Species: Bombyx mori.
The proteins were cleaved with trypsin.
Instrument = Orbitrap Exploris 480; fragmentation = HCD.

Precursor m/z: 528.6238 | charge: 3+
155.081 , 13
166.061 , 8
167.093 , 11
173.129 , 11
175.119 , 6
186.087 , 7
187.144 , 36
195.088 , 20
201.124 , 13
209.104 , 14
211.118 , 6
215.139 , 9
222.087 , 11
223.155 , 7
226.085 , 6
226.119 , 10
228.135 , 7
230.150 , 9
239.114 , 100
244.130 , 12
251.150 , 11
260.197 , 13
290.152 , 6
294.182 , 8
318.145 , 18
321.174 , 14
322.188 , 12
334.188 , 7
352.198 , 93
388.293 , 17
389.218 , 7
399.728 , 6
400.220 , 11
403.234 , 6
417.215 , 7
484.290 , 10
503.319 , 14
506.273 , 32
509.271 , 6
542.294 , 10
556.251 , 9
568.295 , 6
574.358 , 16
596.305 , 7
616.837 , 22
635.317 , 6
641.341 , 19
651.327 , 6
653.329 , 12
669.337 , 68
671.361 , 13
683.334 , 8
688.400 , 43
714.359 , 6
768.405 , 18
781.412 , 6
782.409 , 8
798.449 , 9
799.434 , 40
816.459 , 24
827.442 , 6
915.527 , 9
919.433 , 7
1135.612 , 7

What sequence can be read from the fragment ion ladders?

Precursor at m/z 528.6238 and 3+, hence neutral mass 1582.850 Da.

Start at 19.018 (water plus a proton) and follow the y series from the C-terminus:
y2 260.197: +241.179 = perhaps K + L/I (order unknown)
y3 388.293: +128.096 = K
y4 503.319: +115.026 = D
y5 574.358: +71.039 = A
y6 688.400: +114.042 = N
y7 816.459: +128.059 = Q
y8 915.527: +99.068 = V
y10 1135.612: +220.085 = perhaps G + Y (order unknown)
From the final y ion to the full peptide (MH+): 448.24 = a gap, not read here

Starting from a proton (1.007), the b series reads from the N-terminus:
b2 239.114: +238.107 = perhaps H + T (order unknown)
b3 352.198: +113.084 = L/I
b5 506.273: +154.075 = perhaps G + P (order unknown)
b6 669.337: +163.064 = Y
b7 768.405: +99.068 = V

Between the cleavages of b 352.198 and y 1135.612, by the precursor mass: 97.05 = P
Between the cleavages of b 506.273 and y 1135.612, by the precursor mass: 57.02 = G

Putting the steps together: [gap 238.107]LPGYVQNADK[gap 241.179]. This is not a full sequence. L is written for L/I.

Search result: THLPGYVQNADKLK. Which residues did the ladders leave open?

238.107: TH, 238.107 by calculation
241.179: LK, 241.179 by calculation
Peptide mass: 1582.847 Da (calculated).

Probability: 0.99
Marked peaks:
155.081  int. PG
186.087  int. NA
211.118  a2
223.155  int. HL-CO
228.135  int. VQ
239.114  b2
244.130  int. DK
251.150  int. HL
260.197  y2
318.145  int. PGY
334.188  b3-H2O
352.198  b3
388.293  y3
399.728  y7-H2O++
400.220  y7-NH3++
417.215  int. PGYV
503.319  y4
506.273  b5
574.358  y5
616.837  y11++
641.341  a6
651.327  b6-H2O
669.337  b6
688.400  y6
768.405  b7
798.449  y7-H2O
799.434  y7-NH3
816.459  y7
915.527  y8
1135.612  y10